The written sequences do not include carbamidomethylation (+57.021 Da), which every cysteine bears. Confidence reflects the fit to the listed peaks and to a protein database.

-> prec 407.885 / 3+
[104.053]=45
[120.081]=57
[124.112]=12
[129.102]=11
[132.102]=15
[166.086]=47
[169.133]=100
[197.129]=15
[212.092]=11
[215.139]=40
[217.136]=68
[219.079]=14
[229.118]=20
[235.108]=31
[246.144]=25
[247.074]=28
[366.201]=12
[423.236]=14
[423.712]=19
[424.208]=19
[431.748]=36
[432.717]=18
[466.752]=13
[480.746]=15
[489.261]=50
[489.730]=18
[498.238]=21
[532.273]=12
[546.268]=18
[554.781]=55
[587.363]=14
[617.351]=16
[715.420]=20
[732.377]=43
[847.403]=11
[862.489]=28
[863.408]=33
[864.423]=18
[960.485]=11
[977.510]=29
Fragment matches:
a2+: 217.136
F immonium: 120.081
y9++: 554.781
y8++: 489.261
M immonium: 104.053
y7++: 431.748
y8+: 977.510
y7+: 862.489
int(MD): 247.074
y2+: 246.144
y2-NH3+: 229.118
y6+: 715.420
y9-NH3++: 546.268
y8-NH3++: 480.746
y1+: 132.102
y5+: 587.363
int(MD-CO): 219.079
y7-NH3++: 423.236
y8-NH3+: 960.485
Candidate: IMDFQRGKNL (99%)
Modified residues: none; Molecular formula: C53H88N16O15S; Monoisotopic mass: 1220.6336 Da; Backbone bonds with an ion: 7 of 9; Protein's organism: Homo sapiens; Stretches of unproven order: R6-K8

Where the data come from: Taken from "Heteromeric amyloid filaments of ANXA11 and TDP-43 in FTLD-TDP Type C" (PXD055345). Derived from Homo sapiens. Sample conditions: material: prefrontal cortex, sarkosyl-insoluble filament extract; clinical group: FTLD-TDP type C; extract: sarkosyl-insoluble, chymotrypsin digest; fraction: 1. The peptides come from proteins digested with chymotrypsin. Which instrument and fragmentation? Q Exactive Plus and HCD.